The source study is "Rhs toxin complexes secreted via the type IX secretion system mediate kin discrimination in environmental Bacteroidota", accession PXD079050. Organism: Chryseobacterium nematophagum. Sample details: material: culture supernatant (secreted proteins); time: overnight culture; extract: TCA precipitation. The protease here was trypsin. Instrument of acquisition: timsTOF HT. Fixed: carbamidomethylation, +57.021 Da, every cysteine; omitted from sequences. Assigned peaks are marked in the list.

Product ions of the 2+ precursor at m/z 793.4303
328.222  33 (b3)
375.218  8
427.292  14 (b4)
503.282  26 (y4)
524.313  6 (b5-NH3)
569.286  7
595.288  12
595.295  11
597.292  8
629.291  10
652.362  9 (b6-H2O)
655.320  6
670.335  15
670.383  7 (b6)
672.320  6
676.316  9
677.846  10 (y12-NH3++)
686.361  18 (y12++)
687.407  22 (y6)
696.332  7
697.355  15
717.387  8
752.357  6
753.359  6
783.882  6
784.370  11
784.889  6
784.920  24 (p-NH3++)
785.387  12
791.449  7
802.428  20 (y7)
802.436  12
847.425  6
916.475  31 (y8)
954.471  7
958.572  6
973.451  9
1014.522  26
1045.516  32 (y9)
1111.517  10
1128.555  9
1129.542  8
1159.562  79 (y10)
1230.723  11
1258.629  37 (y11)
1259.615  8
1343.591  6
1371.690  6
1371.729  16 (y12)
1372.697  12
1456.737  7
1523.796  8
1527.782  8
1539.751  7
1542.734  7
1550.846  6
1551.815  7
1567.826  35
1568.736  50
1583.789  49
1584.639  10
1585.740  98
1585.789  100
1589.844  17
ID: TILVNENDAIQVEK
Match probability: 0.99
Molecular formula: C68H116N18O25
Precursor error: +6.4 ppm
Share of listed intensity explained: 35%
Bonds covered: 8 of 13
From protein: UDP-N-acetylmuramoyl-tripeptide--D-alanyl-D-alanine ligase (murF, A0A3M7LBW2)
Residues: 206-219
Order not fixed by the main ion series: T1-I2, A9-I10, Q11-K14